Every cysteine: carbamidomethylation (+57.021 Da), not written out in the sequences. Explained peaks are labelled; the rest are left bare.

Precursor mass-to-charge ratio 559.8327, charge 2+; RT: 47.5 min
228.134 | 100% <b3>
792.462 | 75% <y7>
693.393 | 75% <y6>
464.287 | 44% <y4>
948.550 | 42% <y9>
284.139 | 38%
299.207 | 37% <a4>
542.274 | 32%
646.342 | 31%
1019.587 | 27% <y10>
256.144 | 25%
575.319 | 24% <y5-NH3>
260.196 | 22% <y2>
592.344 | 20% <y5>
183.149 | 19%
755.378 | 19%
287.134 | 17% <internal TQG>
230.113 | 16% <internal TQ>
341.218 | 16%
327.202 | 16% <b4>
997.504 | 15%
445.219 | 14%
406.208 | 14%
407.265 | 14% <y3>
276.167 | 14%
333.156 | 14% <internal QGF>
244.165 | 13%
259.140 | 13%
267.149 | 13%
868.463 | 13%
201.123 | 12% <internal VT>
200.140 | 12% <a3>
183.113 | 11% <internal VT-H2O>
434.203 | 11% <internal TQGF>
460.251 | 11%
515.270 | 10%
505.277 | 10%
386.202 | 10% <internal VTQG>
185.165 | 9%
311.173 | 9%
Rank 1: VAGVVTQGFLK - 0.99
Elemental formula: C52H87N13O14
Error: +1.2 ppm
Bond coverage: 9 of 10
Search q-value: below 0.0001
Protein: Uncharacterized protein (LMXM_36_0030, E9ASC0)
Location: 112-122
Species: Leishmania mexicana
Measured neutral mass: 1117.651 Da

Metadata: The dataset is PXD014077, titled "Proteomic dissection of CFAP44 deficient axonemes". The specimen is from Leishmania mexicana MHOM/GT/2001/U1103. Promastigotes extracted with 1% octylglucoside, then 1M NaCl; flagellar skeletons purified by sucrose gradient centrifugation; FASP tryptic digestion; LC-MS/MS on Q Exactive; label-free quantitation (SINQ). Sample details: strain: MHOM/GT/2001/U1103 Cas9 T7; material: flagellar skeletons (axonemes) of promastigotes; genotype: parental (Cas9 T7); extract: detergent- and salt-insoluble flagellar skeleton fraction. Protein cleavage by trypsin. The instrument was Q Exactive, and the fragmentation method was HCD.